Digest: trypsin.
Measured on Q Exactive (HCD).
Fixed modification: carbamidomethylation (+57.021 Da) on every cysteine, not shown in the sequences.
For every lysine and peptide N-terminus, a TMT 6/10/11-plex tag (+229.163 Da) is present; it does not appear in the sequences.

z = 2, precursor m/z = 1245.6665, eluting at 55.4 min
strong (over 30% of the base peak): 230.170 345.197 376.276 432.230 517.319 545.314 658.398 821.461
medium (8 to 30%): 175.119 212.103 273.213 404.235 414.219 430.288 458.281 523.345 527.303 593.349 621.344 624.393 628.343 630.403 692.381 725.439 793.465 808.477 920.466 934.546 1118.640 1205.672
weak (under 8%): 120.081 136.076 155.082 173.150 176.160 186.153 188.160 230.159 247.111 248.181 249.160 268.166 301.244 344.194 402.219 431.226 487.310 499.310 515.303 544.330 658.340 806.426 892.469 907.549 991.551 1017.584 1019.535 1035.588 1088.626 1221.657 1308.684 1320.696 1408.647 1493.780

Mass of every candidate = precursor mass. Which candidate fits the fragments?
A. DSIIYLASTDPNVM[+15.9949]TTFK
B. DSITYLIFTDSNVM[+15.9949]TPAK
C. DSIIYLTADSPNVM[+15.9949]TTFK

The answer is DSIIYLTADSPNVM[+15.9949]TTFK, option C. Ion types: b and y; matched: 11 for A, 6 for B and 13 for C.

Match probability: 99%
Annotated peaks: imm(F) 120.081, imm(Y) 136.076, PN internal 212.103, whole tag 230.170, VM[+15.9949] internal 247.111, b1 345.197, y1 376.276, a2 404.235, b2-H2O 414.219, b2 432.230, a3 517.319, y2 523.345, b3-H2O 527.303, b3 545.314, y3 624.393, a4 630.403, b4 658.398, y4 725.439, a5 793.465, y5-CH4SO 808.477, b5 821.461, y6-CH4SO 907.549, b6 934.546, b7-H2O 1017.584, b7 1035.588, b8-H2O 1088.626, y8-CH4SO 1118.640, y9-CH4SO 1205.672, b9 1221.657, b10 1308.684, y10-CH4SO 1320.696